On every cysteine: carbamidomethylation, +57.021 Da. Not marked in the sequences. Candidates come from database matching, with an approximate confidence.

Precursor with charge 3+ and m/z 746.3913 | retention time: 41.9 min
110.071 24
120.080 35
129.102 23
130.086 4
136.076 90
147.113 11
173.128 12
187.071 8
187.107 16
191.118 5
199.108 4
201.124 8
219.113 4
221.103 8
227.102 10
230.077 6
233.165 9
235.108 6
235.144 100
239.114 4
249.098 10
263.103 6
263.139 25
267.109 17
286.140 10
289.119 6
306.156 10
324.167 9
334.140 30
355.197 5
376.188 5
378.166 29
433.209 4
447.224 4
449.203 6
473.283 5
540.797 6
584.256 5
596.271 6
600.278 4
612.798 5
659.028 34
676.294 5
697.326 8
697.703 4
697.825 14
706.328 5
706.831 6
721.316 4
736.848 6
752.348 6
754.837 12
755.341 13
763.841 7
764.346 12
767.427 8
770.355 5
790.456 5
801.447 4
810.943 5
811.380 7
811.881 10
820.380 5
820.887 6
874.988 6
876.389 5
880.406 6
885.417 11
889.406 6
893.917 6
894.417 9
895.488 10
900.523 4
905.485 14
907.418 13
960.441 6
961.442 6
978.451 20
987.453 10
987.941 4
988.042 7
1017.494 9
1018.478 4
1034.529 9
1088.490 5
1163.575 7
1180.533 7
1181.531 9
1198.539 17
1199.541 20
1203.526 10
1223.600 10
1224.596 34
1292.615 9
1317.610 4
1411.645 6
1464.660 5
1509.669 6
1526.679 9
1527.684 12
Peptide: FDPEKFKAELHQYIVSSAK (0.90)
Chemical formula: C104H157N25O30
Error: -0.3 ppm
Share of listed intensity explained: 25%
Bond coverage: 6 of 18
Neutral mass: 2236.152 Da
Order not fixed by the main ion series: F1-D2, P3-E4, F6-H11, Y13-A18
Fragment matches: 110.071 H immonium, 120.080 F immonium, 129.102 y1-H2O, 130.086 y1-NH3, 136.076 Y immonium, 147.113 y1, 201.124 y2-NH3, 235.108 a2, 263.103 b2, 355.197 internal PEK, 659.028 y17(3+), 767.427 y7, 810.943 y14(2+), 874.988 y15(2+), 895.488 y8, 988.042 y17(2+)

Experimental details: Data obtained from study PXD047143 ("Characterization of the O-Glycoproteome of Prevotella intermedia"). Biological source: Prevotella intermedia ATCC 25611 = DSM 20706. Cleavage enzyme: trypsin. These spectra were measured on Orbitrap Fusion Lumos.